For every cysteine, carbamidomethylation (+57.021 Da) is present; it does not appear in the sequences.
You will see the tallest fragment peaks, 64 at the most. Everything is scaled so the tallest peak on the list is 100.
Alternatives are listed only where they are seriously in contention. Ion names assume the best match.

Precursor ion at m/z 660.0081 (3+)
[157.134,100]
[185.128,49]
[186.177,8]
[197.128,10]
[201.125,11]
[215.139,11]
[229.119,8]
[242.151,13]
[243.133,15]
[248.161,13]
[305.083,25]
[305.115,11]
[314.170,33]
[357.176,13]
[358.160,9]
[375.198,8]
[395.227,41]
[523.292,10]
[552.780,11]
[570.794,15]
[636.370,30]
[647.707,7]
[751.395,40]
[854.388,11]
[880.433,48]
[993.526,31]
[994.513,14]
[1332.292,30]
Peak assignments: 157.134 a2, 185.128 b2, 197.128 internal TL-H2O, 201.125 internal DL-CO, 215.139 internal TL, 229.119 internal DL, 242.151 internal LQ, 243.133 internal LE, 248.161 y2, 314.170 b3, 357.176 internal ELN, 358.160 internal LED, 395.227 y3, 523.292 y4, 636.370 y5, 751.395 y6, 854.388 b8-H2O, 880.433 y7, 993.526 y8
Proposed sequence: ALELNDDTLLEDLQFTK
Certainty: very high
Formula: C87H140N20O32
Precursor error: +4.2 ppm
Intensity explained: 79%
From protein: TPR repeat-containing protein (SMACR_07281, A0A8S8ZLY3)
Precursor neutral mass: 1977.002 Da
Residues the ladder does not order: A1-L2, L4-L9, T16-K17

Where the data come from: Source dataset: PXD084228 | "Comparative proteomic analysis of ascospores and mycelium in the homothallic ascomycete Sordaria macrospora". This one is from Sordaria macrospora. Enzyme: trypsin. Acquired on Q Exactive HF with HCD.